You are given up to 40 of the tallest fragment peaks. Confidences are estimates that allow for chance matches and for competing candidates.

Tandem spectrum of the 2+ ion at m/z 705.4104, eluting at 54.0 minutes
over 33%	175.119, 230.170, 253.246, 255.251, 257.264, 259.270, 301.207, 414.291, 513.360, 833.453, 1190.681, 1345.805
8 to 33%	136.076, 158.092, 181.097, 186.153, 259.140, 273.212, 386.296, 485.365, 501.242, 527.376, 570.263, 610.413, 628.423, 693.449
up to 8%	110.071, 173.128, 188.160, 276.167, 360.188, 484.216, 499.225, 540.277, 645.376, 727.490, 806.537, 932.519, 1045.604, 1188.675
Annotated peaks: immonium Y 136.076 | y1-NH3 158.092 | y1 175.119 | cleaved tag 230.170 | y2-NH3 259.140 | a1 273.212 | y2 276.167 | b1 301.207 | y3-NH3 360.188 | a2 386.296 | b2 414.291 | a3 485.365 | b3 513.360 | y4 540.277 | b4 610.413 | b5-CH4SO 693.449 | b6-CH4SO 806.537 | y7-CH4SO 833.453 | y8-CH4SO 932.519 | y9-CH4SO 1045.604
Peptide matches:
1. [+229.1629]-ALVPM[+15.9949]IYTTR: strong
Molecular formula: C61[13C]4H109N14[15N]O17S; Precursor mass error: +7.9 ppm; Matched intensity: 51%; Bonds covered: 7 of 9; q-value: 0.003; Protein: DUF7733 domain-containing protein (KIW84_051905, A0A9D4WNB4); Position in protein: 239-248; Organism: Pisum sativum; Residues the ladder does not order: M5-I6, Y7-T8

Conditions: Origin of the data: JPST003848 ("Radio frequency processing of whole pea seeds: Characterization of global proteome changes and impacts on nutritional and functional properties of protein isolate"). The sample analysed here came from Lathyrus oleraceus subsp. oleraceus. Sample conditions: material: seed protein isolate. The protease here was trypsin. Recorded on Q Exactive.